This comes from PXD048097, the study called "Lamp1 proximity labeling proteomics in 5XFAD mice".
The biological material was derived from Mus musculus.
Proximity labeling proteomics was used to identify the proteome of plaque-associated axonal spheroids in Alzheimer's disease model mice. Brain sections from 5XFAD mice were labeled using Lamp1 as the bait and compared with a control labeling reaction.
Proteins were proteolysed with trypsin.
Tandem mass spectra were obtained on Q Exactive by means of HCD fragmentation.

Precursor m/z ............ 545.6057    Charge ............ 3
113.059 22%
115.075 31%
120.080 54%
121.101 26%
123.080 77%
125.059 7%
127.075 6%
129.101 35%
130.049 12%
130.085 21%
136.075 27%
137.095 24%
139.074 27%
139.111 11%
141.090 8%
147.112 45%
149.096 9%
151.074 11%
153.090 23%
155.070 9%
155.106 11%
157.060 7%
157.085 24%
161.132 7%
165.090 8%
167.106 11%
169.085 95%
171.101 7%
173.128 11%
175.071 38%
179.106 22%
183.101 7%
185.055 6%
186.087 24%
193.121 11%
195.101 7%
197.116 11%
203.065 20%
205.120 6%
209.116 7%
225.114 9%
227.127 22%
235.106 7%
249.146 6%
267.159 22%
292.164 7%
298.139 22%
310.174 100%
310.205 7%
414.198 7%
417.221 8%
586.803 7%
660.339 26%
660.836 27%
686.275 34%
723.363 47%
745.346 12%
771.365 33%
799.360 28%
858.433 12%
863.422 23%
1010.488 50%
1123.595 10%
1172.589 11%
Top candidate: DSIFSNLIGQLDYK + a sodium ion in place of a proton (+21.982 Da) (site open) (probable, 90%)
From protein: Trifunctional enzyme subunit alpha, mitochondrial (Hadha, Q8BMS1) | Organism: Mus musculus | Measured neutral mass: 1633.795 Da
Peak annotations: 120.080 [immonium F], 129.101 [y1-H2O], 130.085 [y1-NH3], 136.075 [immonium Y], 147.112 [y1], 175.071 [a2], 185.055 [b2-H2O], 203.065 [b2], 292.164 [y2-H2O], 298.139 [b3-H2O], 310.174 [y2], 586.803 [y10^2], 660.339 [y11^2], 660.836 [y11^2 M+1], 745.346 [y6], 858.433 [y7], 1172.589 [y10]